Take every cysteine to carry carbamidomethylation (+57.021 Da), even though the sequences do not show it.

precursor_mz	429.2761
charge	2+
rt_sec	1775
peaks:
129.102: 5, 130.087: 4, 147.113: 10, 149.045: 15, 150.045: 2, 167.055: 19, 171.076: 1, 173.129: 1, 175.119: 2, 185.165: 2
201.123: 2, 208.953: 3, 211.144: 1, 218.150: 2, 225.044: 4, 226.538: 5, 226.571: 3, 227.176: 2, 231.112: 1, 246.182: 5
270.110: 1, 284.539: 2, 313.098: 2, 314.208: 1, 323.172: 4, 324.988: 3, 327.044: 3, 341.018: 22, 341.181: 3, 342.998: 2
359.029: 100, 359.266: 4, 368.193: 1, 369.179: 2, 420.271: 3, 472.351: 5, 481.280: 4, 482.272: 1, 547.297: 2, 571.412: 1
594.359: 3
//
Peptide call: QGTVILVK
Match confidence: firm
Modifications: none
Elemental formula: C39H72N10O11
Monoisotopic mass: 856.5382 Da
Precursor error: -0.6 ppm
Intensity explained: 18%
Bonds covered: 4 of 7
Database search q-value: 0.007
Neutral mass: 856.538 Da
Residues whose order the peaks leave open: Q1-V4
Peak assignments:
129.102 y1-H2O
130.087 y1-NH3
147.113 y1
246.182 y2
270.110 b3-NH3
359.266 y3
368.193 b4-H2O
369.179 b4-NH3
420.271 precursor-H2O^2
472.351 y4
481.280 b5-H2O
594.359 b6-H2O

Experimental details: Sample source (organism): Fomitopsis pinicola. The peptides result from digestion with trypsin. Acquisition was done on Orbitrap Exploris 480.